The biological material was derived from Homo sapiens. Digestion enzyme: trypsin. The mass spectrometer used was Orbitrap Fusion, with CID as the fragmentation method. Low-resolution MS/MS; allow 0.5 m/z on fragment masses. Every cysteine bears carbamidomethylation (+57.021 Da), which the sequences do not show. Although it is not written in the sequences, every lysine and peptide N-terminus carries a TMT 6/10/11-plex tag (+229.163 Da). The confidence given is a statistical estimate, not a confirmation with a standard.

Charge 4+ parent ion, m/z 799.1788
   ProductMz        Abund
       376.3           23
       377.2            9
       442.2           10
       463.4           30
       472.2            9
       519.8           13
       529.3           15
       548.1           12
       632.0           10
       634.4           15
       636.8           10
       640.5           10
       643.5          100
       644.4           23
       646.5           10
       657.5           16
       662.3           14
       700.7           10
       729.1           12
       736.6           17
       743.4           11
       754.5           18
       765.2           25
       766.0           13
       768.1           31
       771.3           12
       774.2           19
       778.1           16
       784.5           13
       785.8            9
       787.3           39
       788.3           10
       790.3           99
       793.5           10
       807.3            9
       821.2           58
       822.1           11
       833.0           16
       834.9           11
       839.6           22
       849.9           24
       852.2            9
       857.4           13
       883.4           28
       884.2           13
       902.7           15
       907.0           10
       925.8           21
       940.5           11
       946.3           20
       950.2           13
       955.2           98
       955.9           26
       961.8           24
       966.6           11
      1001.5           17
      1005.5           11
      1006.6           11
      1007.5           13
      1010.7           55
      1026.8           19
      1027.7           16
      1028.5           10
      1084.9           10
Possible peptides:
1) ALEEALSIQTPPSSPPTAFGSPEGAGALLR, 90%
Chemical formula: C139[13C]4H230N35[15N]O46; Calculated mass: 3192.6869 Da; Share of listed intensity explained: 27%; Precursor neutral mass: 3192.686 Da; Residues whose order the peaks leave open: A1-A5, L6-Q9, P11-A18, F19-S21, P22-E23, G24-A25, A27-R30
Marked peaks: y4 at 472.2 | y5 at 529.3 | b10 2+ at 643.5 | y7 at 657.5 | b5 at 743.4 | y9 at 883.4 | y9 isotope at 884.2 | y20 2+ at 955.2 | y21 2+ at 1005.5 | b18 2+ at 1010.7